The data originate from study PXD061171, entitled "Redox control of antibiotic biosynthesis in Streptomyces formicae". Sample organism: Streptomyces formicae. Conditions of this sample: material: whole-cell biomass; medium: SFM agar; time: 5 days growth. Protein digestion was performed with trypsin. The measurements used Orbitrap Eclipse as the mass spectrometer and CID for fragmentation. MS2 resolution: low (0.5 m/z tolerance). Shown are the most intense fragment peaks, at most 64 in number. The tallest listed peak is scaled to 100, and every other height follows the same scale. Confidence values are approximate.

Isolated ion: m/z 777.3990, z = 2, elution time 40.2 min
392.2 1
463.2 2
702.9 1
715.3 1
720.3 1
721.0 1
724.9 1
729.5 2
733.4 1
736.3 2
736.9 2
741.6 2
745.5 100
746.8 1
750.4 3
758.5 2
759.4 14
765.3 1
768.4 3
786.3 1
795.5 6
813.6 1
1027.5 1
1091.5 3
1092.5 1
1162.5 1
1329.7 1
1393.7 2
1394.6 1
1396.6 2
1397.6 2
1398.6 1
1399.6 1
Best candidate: [TMTpro]-SAPQM[Oxidation]QEISSR (highly likely, 90%)
Formula: C57[13C]7H109N17[15N]2O23S; Calculated monoisotopic mass: 1552.7840 Da; Precursor error: -0.4 ppm; Bonds covered: 1 of 10; From protein: cAMP-binding proteins-catabolite gene activator and regulatory subunit of cAMP-dependent protein kinase (KY5_5379, A0A291QFU9); Residues: 32-42; Organism: Streptomyces formicae; Measured neutral mass: 1552.783 Da; Stretches of unproven order: S1-A2, P3-R11
Marked peaks:
392.2 1 ?
463.2 2 ?
702.9 1 ?
715.3 1 ?
720.3 1 ?
721.0 1 ?
724.9 1 ?
729.5 2 ?
733.4 1 ?
736.3 2 ?
736.9 2 ?
741.6 2 ?
745.5 100 ?
746.8 1 ?
750.4 3 ?
758.5 2 ?
759.4 14 ?
765.3 1 ?
768.4 3 p-H2O^2
786.3 1 ?
795.5 6 ?
813.6 1 ?
1027.5 1 ?
1091.5 3 y9
1092.5 1 ?
1162.5 1 ?
1329.7 1 ?
1393.7 2 ?
1394.6 1 ?
1396.6 2 ?
1397.6 2 ?
1398.6 1 ?
1399.6 1 ?